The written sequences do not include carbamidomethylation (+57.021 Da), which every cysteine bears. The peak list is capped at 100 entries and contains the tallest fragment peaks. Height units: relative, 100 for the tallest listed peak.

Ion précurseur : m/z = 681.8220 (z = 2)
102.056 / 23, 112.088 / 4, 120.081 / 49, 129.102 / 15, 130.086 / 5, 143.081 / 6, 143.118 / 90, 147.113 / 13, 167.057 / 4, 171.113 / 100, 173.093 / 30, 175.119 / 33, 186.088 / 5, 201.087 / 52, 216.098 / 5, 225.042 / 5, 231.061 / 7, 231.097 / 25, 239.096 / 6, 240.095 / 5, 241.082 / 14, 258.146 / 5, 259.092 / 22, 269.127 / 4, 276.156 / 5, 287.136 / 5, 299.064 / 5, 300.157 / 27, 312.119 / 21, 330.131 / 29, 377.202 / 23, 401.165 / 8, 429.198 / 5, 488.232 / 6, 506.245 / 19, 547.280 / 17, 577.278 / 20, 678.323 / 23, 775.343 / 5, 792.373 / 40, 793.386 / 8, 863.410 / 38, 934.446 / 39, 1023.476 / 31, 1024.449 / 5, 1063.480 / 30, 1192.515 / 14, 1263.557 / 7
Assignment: VAEEAANTAETEK, 0.99
Elemental formula: C55H91N15O25
Mass error: -1.2 ppm
Share of listed intensity explained: 80%
Bond coverage: 12 of 12
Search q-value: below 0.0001
Species: Glycine max
Measured neutral mass: 1361.629 Da
Stretches of unproven order: none
Peak annotations: b2 (171.113), a2 (143.118), int AE (201.087), y7 (792.373), y9 (934.446), y8 (863.410), y10 (1063.480), int TA (173.093), int AEE (330.131), b3 (300.157), int ET (231.097), y3 (377.202), y6 (678.323), imm(E) (102.056), int EE (259.092), int AEE-18 (312.119), y5 (577.278), y4 (506.245), y1-18 (129.102), int EE-18 (241.082), y1 (147.113), int AEEA (401.165), y12 (1263.557), int AA (143.081), y4-18 (488.232), y2 (276.156), b4 (429.198), y1-17 (130.086), int NT (216.098), y7-17 (775.343), int AN (186.088), int ANT (287.136), y2-18 (258.146), int ANT-18 (269.127)

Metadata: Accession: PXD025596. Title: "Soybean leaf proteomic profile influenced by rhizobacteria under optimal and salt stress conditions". Origin (species): Glycine max. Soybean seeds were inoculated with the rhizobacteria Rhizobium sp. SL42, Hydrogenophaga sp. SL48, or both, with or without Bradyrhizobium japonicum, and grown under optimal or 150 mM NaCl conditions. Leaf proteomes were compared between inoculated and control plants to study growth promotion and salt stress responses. Leaf protein extracted with a plant total protein kit after methanol/acetone washes, tryptic digestion, shotgun LC-MS/MS on Orbitrap, Mascot search against soybean RefSeq. Sample conditions: material: leaf; setting: growth chamber, vermiculite; time: 28 days after planting. The peptides result from digestion with trypsin. The experiment used Q Exactive HF as its mass spectrometer.